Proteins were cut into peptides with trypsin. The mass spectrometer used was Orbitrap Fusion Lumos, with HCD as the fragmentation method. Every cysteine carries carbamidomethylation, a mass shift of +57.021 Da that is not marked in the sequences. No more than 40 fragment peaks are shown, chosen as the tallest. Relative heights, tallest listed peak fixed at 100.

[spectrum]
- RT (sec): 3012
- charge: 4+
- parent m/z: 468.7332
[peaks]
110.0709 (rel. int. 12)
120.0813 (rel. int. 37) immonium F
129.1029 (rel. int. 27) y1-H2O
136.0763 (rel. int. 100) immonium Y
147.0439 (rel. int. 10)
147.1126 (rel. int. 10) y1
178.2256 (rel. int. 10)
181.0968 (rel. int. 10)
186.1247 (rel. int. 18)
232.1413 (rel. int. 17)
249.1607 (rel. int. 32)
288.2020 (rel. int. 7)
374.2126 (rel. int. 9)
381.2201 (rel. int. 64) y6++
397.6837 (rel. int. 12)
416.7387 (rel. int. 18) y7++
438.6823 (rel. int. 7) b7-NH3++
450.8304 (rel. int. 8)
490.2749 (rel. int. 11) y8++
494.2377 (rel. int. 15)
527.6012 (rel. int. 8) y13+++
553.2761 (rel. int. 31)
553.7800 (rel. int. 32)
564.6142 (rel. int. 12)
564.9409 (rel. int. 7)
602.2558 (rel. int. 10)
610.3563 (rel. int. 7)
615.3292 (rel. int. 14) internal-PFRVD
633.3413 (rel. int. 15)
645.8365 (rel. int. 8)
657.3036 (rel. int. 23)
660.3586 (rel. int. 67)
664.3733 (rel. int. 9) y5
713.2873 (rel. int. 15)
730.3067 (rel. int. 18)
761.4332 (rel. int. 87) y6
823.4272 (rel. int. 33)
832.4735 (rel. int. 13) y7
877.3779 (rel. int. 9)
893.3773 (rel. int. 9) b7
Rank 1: YQRENSDFAPFRVDK
Confidence: probable
Modifications: none
Formula: C83H122N24O26
Calculated monoisotopic mass: 1870.8962 Da
Precursor mass error: +4.0 ppm
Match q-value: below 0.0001